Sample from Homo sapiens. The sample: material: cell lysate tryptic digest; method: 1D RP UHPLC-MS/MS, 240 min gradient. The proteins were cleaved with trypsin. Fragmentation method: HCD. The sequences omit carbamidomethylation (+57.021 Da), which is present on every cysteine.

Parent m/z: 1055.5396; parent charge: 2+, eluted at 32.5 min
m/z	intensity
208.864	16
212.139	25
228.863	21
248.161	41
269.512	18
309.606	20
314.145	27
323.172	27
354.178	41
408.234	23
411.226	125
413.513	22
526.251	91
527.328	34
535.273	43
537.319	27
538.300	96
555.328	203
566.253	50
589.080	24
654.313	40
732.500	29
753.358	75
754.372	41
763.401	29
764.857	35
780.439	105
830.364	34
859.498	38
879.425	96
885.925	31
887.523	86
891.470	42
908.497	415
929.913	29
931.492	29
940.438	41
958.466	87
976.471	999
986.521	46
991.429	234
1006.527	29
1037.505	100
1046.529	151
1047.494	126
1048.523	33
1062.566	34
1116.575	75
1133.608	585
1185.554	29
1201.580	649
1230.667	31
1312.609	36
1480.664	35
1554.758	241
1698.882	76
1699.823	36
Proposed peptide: KIGQQPQQPGAPPQQDYTK picked at isotope +1
How sure: 90%
Formula: C92H145N27O30
Share of listed intensity explained: 76%
Bonds covered: 10 of 18
Source protein: Far upstream element-binding protein 2 (KHSRP, Q92945)
Protein positions: 628-646
Species: Homo sapiens
Precursor neutral mass: 2109.065 Da (M+1 peak)
Order taken from the database: K1-Q5, P6-Q7, P9-G10, P13-Q14, T18-K19
Annotated peaks:
| m/z | ion |
|---|---|
| 248.161 | y2 |
| 314.145 | int(GQQ) |
| 323.172 | int(PPQ) |
| 354.178 | int(QQP) |
| 411.226 | y3 |
| 526.251 | y4 |
| 527.328 | a5 |
| 537.319 | b5-H2O |
| 538.300 | b5-NH3 |
| 555.328 | b5 |
| 654.313 | y5 |
| 763.401 | b7-NH3 |
| 780.439 | b7 |
| 879.425 | y7 |
| 891.470 | b8-NH3 |
| 908.497 | b8 |
| 958.466 | y8-H2O |
| 976.471 | y8 |
| 1046.529 | precursor-NH3²⁺ |
| 1062.566 | b10 |
| 1116.575 | b11-NH3 |
| 1133.608 | b11 |
| 1201.580 | y11 |
| 1230.667 | b12 |
| 1312.609 | y12-NH3 |
| 1554.758 | y14 |
| 1698.882 | b16 |